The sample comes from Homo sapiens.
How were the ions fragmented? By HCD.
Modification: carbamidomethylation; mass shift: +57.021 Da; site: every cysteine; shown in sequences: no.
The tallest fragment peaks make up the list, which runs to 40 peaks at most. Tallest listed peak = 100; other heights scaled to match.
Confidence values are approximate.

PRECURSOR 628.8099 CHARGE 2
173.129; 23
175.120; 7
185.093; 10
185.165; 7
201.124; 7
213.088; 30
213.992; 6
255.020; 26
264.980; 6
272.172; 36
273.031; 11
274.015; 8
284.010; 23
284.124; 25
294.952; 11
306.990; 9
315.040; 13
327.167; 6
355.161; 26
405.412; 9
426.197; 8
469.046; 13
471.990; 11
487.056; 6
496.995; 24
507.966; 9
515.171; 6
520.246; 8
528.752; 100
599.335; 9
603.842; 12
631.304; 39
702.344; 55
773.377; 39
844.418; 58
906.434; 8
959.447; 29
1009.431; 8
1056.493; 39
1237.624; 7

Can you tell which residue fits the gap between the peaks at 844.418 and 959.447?
The spacing of 115.029 matches aspartate (D), whose residue mass is 115.027.

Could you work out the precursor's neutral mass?
It comes to 1255.605 Da, via (m/z − 1.00728) × 2.

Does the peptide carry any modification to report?
None.

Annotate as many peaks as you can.
173.129	a2
175.120	y1
185.093	int. SP
201.124	b2
213.088	int. PD
272.172	y2
284.124	int. PDA
355.161	int. PDAA
426.197	int. PDAAA
528.752	y10²⁺
631.304	y5
702.344	y6
773.377	y7
844.418	y8
959.447	y9
1056.493	y10

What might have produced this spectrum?
ISPDAAATEEPR (prob. 0.99)